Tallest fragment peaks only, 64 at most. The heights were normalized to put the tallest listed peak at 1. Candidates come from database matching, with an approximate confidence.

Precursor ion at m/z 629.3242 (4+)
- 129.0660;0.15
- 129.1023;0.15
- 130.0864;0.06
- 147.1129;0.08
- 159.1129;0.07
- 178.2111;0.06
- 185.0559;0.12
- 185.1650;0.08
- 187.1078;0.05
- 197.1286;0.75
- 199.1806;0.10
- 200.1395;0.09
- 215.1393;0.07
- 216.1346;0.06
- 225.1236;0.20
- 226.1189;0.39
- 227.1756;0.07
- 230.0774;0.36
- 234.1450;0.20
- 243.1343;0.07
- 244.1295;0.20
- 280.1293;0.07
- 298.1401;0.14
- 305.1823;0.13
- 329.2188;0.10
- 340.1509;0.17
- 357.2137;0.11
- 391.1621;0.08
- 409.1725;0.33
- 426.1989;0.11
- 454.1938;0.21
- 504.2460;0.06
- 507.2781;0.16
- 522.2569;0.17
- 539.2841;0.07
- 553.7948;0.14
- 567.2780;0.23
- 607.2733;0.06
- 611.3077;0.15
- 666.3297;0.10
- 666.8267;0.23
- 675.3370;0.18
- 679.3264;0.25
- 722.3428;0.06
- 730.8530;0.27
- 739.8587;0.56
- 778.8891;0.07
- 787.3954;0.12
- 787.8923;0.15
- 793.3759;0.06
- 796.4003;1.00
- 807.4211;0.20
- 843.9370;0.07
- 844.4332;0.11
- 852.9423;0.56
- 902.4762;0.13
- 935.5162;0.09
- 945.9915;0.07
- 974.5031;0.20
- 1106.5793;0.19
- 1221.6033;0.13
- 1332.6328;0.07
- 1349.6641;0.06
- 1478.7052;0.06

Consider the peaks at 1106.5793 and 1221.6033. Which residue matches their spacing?
Measured gap 115.0240 versus residue mass 115.0269: a match to aspartate (D).

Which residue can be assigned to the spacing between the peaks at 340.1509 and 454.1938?
The separation is 114.0429, consistent with asparagine (N) at residue mass 114.0429.

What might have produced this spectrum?
1) (pyro)-EIDNIGSVILEQDGNKKGDTTASK	99%

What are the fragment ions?
129.1023 y1-H2O, 130.0864 y1-NH3, 147.1129 y1, 159.1129 internal-SV-CO, 187.1078 internal-SV, 197.1286 a2, 199.1806 internal-IL-CO, 215.1393 internal-LE-CO, 216.1346 y2-H2O, 225.1236 b2, 226.1189 internal-GSV-H2O, 227.1756 internal-IL, 230.0774 internal-DN, 234.1450 y2, 243.1343 internal-LE, 244.1295 internal-GSV, 305.1823 y3, 340.1509 b3, 357.2137 internal-IGSV, 426.1989 a4, 454.1938 b4, 507.2781 y5, 539.2841 a5, 553.7948 y11++, 567.2780 b5, 607.2733 b6-NH3, 611.3077 y12++, 666.3297 y13-H2O++, 666.8267 y13-NH3++, 675.3370 y13++, 679.3264 y7, 730.8530 y14-H2O++, 739.8587 y14++, 787.3954 y15-H2O++, 787.8923 y15-NH3++, 793.3759 b8-NH3, 796.4003 y15++, 807.4211 y8, 843.9370 y16-H2O++, 844.4332 y16-NH3++, 852.9423 y16++, 902.4762 y17++, 935.5162 y9, 945.9915 y18++, 974.5031 y19++, 1106.5793 y11, 1221.6033 y12, 1332.6328 y13-NH3, 1349.6641 y13, 1478.7052 y14

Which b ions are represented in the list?
b2, b3, b4 and b5.